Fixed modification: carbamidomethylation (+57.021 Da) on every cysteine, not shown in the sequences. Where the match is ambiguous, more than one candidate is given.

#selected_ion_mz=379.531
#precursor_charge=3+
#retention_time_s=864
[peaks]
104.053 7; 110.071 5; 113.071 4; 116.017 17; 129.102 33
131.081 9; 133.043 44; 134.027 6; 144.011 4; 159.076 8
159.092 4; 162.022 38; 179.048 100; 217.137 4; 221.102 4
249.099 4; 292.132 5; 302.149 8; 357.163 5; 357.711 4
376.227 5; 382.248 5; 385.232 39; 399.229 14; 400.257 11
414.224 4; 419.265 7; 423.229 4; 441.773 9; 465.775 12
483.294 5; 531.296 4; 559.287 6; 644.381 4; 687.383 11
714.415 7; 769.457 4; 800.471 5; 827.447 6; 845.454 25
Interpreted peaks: y1+ = 179.048, y2+ = 292.132, b2+ = 159.076, b4+ = 400.257, b7+ = 714.415, b7++ = 357.711, b8+ = 845.454, b8++ = 423.229, b4-H2O+ = 382.248, b8-H2O+ = 827.447, b8-H2O++ = 414.224, a2+ = 131.081, imm(M) = 104.053, imm(C(cam)) = 133.043
Candidate: GTKIKDAMIC
Match confidence: confident, 99%
PTMs: only the fixed ones
Chemical formula: C47H85N13O15S2
Theoretical neutral mass: 1135.5730 Da
Cleavages seen: 5 of 9
From protein: Chymotrypsinogen A (P00766)
Observed mass: 1135.571 Da
Termini: one end was not made by the enzyme
Residues the ladder does not order: G1-T2, K3-I4, K5-A7

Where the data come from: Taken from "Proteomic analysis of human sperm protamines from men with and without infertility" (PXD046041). In terms of species, the sample is from Homo sapiens. Recorded for this sample: material: sperm; extract: acid-extracted protamines, gel bands of protamine 1 and 2. enzyme=chymotrypsin. These spectra were measured on Orbitrap Fusion Lumos.